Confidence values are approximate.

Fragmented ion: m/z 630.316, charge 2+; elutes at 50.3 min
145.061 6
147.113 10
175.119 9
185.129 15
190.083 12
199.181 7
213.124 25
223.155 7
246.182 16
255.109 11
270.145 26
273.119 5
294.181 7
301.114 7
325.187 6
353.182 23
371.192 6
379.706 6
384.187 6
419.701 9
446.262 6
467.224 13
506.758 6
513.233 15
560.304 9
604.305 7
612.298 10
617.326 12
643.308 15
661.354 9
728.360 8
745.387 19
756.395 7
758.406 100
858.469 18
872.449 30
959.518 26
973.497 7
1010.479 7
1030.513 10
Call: (+57.02)-DQTLQEELAR
Match confidence: 65%
Alternatives: D(+57.02)QTLQEELAR (5%)
The fragments leave the site open.
Fragment ions, taking the likeliest candidate:
145.061 6 a1
147.113 10 ?
175.119 9 y1
185.129 15 ?
190.083 12 ?
199.181 7 ?
213.124 25 ?
223.155 7 ?
246.182 16 ?
255.109 11 ?
270.145 26 ?
273.119 5 a2
294.181 7 ?
301.114 7 b2
325.187 6 ?
353.182 23 internal LQE-18
371.192 6 internal LQE
379.706 6 ?
384.187 6 ?
419.701 9 ?
446.262 6 ?
467.224 13 ?
506.758 6 ?
513.233 15 ?
560.304 9 ?
604.305 7 ?
612.298 10 ?
617.326 12 y5
643.308 15 b5
661.354 9 ?
728.360 8 y6-17
745.387 19 y6
756.395 7 ?
758.406 100 ?
858.469 18 y7
872.449 30 ?
959.518 26 y8
973.497 7 ?
1010.479 7 ?
1030.513 10 ?

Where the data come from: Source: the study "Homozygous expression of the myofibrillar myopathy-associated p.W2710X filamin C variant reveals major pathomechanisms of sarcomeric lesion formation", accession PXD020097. Sample origin: Mus musculus. Experimental condition: material: soleus muscle fiber sarcoplasm, laser-microdissected; extract: tryptic digest. Proteins were proteolysed with trypsin. These spectra were measured on Q Exactive.